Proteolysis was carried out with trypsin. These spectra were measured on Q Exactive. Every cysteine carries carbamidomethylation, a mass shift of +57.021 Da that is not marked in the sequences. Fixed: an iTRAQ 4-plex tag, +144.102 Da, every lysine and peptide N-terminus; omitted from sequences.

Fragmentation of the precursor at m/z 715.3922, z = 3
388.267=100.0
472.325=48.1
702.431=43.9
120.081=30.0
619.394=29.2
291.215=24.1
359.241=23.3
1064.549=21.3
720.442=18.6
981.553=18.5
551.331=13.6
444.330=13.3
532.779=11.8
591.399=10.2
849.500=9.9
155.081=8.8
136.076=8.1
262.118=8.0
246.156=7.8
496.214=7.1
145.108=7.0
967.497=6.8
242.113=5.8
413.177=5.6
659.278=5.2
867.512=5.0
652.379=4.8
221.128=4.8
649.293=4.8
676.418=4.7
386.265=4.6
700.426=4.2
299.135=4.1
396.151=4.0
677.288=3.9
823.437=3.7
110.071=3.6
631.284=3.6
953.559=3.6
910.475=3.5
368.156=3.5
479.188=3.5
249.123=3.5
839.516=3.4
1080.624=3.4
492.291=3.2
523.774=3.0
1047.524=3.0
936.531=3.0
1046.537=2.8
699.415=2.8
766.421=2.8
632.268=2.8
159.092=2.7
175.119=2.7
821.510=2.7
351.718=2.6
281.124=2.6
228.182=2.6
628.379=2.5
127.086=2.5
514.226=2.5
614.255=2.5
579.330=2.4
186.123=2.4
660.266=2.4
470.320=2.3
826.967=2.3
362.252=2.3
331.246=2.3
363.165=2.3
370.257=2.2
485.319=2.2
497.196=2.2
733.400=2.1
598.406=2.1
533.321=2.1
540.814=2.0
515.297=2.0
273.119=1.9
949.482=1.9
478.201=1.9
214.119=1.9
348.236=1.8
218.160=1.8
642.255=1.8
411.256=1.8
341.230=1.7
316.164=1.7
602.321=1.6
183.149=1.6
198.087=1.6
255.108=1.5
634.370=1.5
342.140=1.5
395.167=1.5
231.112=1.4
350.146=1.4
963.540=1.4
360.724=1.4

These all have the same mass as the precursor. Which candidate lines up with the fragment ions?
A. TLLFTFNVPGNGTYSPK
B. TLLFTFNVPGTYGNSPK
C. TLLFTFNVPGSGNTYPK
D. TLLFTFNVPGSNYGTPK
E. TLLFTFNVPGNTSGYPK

Answer: C
Matching b and y ions: 14 for A, 14 for B, 18 for C, 15 for D and 15 for E.

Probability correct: 0.99
Peak annotations: 120.08 = immonium F | 127.09 = internal-PG-CO | 136.08 = immonium Y | 145.11 = tag ion | 155.08 = internal-PG | 186.12 = y2-NH3++ | 214.12 = internal-NV | 218.16 = a1+ | 221.13 = internal-FT-CO | 231.11 = internal-FT-H2O | 242.11 = internal-PGS | 246.16 = b1+ | 249.12 = internal-FT | 255.11 = internal-GNT-H2O | 262.12 = internal-FN | 273.12 = internal-GNT | 291.22 = y1+ | 299.14 = internal-PGSG | 331.25 = a2+ | 341.23 = b2-H2O+ | 359.24 = b2+ | 363.17 = internal-TFN | 370.26 = y2-H2O+ | 388.27 = y2+ | 413.18 = internal-PGSGN | 444.33 = a3+ | 472.33 = b3+ | 514.23 = internal-PGSGNT | 523.77 = y9-H2O++ | 532.78 = y9++ | 533.32 = y3-H2O+ | 551.33 = y3+ | 591.40 = a4+ | 619.39 = b4+ | 634.37 = y4-H2O+ | 652.38 = y4+ | 702.43 = b5-H2O+ | 720.44 = b5+ | 766.42 = y5+ | 823.44 = y6+ | 839.52 = a6+ | 849.50 = b6-H2O+ | 867.51 = b6+ | 910.48 = y7+ | 949.48 = y8-H2O+ | 953.56 = a7+ | 963.54 = b7-H2O+ | 967.50 = y8+ | 981.55 = b7+ | 1046.54 = y9-H2O+ | 1047.52 = y9-NH3+ | 1064.55 = y9+ | 1080.62 = b8+